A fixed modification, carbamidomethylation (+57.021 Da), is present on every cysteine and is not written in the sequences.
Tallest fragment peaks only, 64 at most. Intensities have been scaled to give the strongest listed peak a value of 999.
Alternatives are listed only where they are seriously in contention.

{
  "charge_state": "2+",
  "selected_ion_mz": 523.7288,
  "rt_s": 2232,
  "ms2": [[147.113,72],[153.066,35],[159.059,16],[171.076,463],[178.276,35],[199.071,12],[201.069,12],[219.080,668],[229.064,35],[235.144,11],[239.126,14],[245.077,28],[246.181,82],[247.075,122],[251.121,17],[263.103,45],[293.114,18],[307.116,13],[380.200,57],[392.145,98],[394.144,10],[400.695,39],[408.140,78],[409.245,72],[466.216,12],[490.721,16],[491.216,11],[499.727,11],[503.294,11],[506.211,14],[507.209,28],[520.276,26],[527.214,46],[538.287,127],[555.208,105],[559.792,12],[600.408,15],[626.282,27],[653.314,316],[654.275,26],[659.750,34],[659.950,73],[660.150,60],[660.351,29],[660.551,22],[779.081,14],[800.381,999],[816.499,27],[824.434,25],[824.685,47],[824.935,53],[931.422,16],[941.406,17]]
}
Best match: DMFDEYVK, probability 0.99
PTMs: none
Chemical formula: C47H67N9O16S
Precursor mass error: +0.4 ppm
Intensity explained: 70%
Bond coverage: 7 of 7
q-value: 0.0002
Stretches of unproven order: none
Fragment ions:
y6: 800.381
a2: 219.080
y5: 653.314
y4: 538.287
b2: 247.075
internal FDEY: 555.208
internal FDE: 392.145
y2: 246.181
internal DEY: 408.140
y3: 409.245
y1: 147.113
internal FD: 263.103
y6^2: 400.695
b2-H2O: 229.064
internal DE: 245.077
internal DEYV: 507.209
y4-H2O: 520.276
internal EY: 293.114
y7: 931.422
y7^2: 466.216
b3: 394.144

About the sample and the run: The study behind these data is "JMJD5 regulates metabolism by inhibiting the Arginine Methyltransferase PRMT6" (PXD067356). Species in the dataset: Homo sapiens and Mus musculus. Recorded for this sample: genotype: JMJD5 wild type. The digesting enzyme was trypsin. Mass spectrometer Orbitrap Fusion Lumos, fragmentation HCD.